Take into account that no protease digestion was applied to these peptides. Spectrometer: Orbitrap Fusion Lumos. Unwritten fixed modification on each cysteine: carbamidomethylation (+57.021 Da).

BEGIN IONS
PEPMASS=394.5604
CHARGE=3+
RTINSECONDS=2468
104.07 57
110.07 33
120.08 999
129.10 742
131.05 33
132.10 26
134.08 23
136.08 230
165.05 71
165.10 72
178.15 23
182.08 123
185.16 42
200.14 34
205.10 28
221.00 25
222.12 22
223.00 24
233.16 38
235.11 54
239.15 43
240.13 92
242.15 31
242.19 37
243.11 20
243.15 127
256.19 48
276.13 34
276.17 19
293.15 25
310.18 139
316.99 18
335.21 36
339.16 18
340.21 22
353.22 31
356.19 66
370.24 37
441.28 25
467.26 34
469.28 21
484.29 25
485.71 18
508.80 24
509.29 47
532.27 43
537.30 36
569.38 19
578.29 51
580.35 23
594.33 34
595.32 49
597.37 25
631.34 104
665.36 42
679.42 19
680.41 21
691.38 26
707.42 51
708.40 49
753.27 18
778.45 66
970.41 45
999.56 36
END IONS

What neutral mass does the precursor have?
Neutral mass = 3 × (m/z − 1.00728) = 1180.659 Da.

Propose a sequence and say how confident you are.
FQKLQNIKY (0.99)

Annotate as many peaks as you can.
- imm. F, 120.08
- imm. Y, 136.08
- y2, 310.18
- y1, 182.08
- y6, 778.45
- internal LQN, 356.19
- y8-NH3^2, 509.29
- y5, 665.36
- internal QKL, 370.24
- y4, 537.30
- b2, 276.13
- y2-NH3, 293.15
- internal KLQN, 484.29
- internal LQNI, 469.28